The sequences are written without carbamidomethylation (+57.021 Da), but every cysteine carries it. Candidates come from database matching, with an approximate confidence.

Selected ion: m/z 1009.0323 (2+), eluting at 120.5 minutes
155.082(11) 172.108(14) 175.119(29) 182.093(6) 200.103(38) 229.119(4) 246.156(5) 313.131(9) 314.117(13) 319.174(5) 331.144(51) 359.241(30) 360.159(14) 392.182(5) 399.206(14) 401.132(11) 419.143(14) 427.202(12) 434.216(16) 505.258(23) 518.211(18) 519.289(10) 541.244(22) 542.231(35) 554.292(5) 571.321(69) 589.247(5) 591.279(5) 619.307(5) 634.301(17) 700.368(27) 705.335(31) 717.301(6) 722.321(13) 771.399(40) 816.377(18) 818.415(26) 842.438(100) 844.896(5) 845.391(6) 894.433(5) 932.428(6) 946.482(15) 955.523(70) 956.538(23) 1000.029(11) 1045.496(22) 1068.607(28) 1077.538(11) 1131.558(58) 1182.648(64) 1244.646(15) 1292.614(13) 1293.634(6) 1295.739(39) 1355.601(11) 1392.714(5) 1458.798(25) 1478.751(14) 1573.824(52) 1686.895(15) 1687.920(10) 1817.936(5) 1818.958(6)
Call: QAMIDYLNLIAAEPDIAR, 90%
Modified residues: none; Elemental formula: C89H145N23O28S; Precursor mass error: +7.5 ppm; Intensity explained: 67%; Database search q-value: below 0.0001; Source protein: Methionine synthase (Pden_1935, A1B3D4); Species: Paracoccus denitrificans; Measured neutral mass: 2016.050 Da; Order not shown by the fragments: Q1-A2, P14-D15
Peak labels:
y1	175.119
y2	246.156
y3	359.241
y5	571.321
y6	700.368
y7	771.399
y8	842.438
y9	955.523
y10	1068.607
y11	1182.648
y12	1295.739
y13	1458.798
y14	1573.824
y15	1686.895
y16	1817.936
b2	200.103
b3	331.144
b6	722.321
y5-NH3	554.292
b2-H2O	182.093
b3-H2O	313.131
b3-NH3	314.117
b4-NH3	427.202
b5-H2O	541.244
b5-NH3	542.231
b8-NH3	932.428
b9-NH3	1045.496
a2	172.108
p-H2O++	1000.029
int. ID	229.119
int. MID	360.159
int. IDY	392.182

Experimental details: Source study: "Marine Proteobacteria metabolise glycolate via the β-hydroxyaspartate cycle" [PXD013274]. The origin of the sample is Paracoccus denitrificans PD1222. Recorded for this sample: strain: PD1222; material: cells; time: mid-exponential phase; extract: SDS lysate, tryptic peptides (SP3). The protein sample was treated with trypsin for digestion. MS instrument: Q Exactive.